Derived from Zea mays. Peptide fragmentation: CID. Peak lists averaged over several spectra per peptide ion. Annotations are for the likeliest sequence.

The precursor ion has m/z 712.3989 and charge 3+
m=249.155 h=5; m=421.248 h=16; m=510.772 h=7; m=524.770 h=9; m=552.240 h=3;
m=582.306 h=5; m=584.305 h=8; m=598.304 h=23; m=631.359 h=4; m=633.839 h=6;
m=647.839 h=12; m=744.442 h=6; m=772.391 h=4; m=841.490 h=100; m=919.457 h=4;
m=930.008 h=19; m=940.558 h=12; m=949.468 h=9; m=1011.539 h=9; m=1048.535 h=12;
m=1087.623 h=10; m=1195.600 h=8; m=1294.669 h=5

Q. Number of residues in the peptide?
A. 19 residues.

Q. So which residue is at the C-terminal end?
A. K, lysine.

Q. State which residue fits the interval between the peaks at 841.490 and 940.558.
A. Spacing 99.068 -> valine (V), residue mass 99.068.

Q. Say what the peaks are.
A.
249.155 a2
421.248 y7 2+
524.770 b10 2+
552.240 b5
582.306 internal-PLEEI
598.304 b11 2+
631.359 y5
647.839 b12 2+
744.442 y6
841.490 y7
930.008 y17 2+
940.558 y8
949.468 b9
1011.539 y18 2+
1048.535 b10
1087.623 y9
1195.600 b11
1294.669 b12

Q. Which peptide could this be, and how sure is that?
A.
- IYGAM[Oxidation]KPTAVFVPLEEILK - 99%

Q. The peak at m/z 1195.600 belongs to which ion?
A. The signal at m/z 1195.600 corresponds to b11, namely the first 11 residues (IYGAMKPTAVF), charge 1+.

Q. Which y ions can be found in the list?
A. y5, y6, y7, y8, y9, y17 and y18.

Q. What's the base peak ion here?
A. mz=841.490; ion=y7; description=the last 7 residues (PLEEILK), charge 1+

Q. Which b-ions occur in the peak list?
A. b5, b9, b10, b11 and b12.